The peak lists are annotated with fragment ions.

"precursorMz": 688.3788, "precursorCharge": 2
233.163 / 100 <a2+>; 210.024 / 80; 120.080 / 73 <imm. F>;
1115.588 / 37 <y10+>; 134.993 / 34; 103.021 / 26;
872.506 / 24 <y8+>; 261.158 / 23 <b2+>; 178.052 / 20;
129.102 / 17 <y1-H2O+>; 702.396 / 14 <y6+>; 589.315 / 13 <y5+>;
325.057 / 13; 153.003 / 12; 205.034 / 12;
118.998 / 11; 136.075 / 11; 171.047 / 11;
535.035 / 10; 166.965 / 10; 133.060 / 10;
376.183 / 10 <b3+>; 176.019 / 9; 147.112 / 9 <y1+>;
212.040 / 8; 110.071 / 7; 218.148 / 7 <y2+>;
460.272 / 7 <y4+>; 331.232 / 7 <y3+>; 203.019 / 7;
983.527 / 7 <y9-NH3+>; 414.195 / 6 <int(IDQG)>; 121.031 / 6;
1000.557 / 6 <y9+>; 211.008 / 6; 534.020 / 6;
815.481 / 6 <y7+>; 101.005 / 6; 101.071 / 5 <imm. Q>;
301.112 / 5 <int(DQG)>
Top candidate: FIDQGLIEELAK
Conf.: very strong
Elemental formula: C63H102N14O20
Calculated mass: 1374.7395 Da
Precursor error: +2.6 ppm
Bonds covered: 10 of 11
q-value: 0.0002
Measured neutral mass: 1374.743 Da
Order taken from the database: F1-I2

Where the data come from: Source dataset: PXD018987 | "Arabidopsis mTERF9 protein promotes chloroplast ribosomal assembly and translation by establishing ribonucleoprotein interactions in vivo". Sample: Arabidopsis thaliana. The peptides result from digestion with trypsin. These spectra were measured on Q Exactive.